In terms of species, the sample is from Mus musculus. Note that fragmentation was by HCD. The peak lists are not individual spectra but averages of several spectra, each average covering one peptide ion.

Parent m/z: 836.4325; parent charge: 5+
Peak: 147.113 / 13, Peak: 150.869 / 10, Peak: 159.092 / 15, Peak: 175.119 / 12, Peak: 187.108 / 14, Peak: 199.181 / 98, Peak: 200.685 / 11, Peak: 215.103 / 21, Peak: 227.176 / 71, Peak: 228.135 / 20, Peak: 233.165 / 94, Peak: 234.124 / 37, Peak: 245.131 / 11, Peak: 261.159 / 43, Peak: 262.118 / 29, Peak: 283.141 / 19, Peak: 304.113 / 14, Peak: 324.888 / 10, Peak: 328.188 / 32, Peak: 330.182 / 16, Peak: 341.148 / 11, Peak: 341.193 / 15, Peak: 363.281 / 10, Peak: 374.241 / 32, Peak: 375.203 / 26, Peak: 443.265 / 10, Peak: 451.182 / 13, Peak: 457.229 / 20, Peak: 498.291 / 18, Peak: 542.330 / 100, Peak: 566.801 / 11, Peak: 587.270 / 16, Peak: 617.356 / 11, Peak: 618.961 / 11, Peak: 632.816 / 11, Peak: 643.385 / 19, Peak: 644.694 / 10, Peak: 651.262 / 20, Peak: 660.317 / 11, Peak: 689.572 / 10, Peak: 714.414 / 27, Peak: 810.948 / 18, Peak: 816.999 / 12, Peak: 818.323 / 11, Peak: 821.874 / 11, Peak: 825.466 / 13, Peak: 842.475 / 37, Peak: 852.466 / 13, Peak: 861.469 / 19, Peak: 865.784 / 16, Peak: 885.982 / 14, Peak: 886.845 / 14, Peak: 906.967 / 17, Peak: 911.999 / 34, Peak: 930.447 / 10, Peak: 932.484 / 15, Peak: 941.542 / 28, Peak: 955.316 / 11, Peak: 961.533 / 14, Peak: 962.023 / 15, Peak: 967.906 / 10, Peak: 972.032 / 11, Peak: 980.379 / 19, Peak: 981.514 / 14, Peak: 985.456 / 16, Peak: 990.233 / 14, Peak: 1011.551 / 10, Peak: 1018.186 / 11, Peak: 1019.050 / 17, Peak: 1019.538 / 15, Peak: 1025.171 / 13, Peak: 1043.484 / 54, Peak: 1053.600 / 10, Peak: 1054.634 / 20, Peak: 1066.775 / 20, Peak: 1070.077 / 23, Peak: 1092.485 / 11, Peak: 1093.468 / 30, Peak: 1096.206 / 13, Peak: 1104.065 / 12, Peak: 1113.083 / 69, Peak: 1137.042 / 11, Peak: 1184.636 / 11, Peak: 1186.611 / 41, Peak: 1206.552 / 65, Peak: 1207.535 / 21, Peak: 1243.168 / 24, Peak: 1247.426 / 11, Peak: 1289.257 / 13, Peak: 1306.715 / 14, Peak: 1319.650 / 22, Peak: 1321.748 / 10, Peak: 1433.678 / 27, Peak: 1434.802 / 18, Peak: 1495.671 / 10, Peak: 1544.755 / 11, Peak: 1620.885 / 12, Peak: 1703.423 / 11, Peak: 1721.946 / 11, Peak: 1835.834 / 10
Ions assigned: 147.113 (y1); 374.241 (y3); 542.330 (y5); 643.385 (y6); 714.414 (y7); 842.475 (y8); 941.542 (y9); 1054.634 (y10); 1306.715 (y12); 1434.802 (y13); 1620.885 (y14); 810.948 (y14++); 1721.946 (y15); 861.469 (y15++); 911.999 (y16++); 961.533 (y17++); 1019.050 (y18++); 1113.083 (y20++); 1186.611 (y21++); 1243.168 (y22++); 227.176 (b2); 457.229 (b4); 1043.484 (b9); 1206.552 (b10); 1319.650 (b11); 660.317 (b11++); 1433.678 (b12); 852.466 (y15-H2O++); 1104.065 (y20-H2O++); 199.181 (a2); 187.108 (int(DV-CO)); 215.103 (int(DV)); 228.135 (int(LN)); 233.165 (int(FI-CO)); 234.124 (int(NF-CO)); 261.159 (int(FI)); 262.118 (int(NF)); 283.141 (int(PAN)); 304.113 (int(STD)); 375.203 (int(LNF)); 451.182 (int(FSTD)); 159.092 (immonium W); 962.023 (y17++ isotope); 1019.538 (y18++ isotope)
Candidate sequences:
1. ILDDVKEDDYLNFILFSTDVTTWKDHLVQATPANLK - 0.99
PTMs: none
Elemental formula: C191H293N45O60
Explained intensity: 64%
Cleavages seen: 24 of 35
Taxon: Mus musculus
Residues whose order the peaks leave open: V5-D9, F13-I14, S17-T18, D25-H26, P32-A33, N34-L35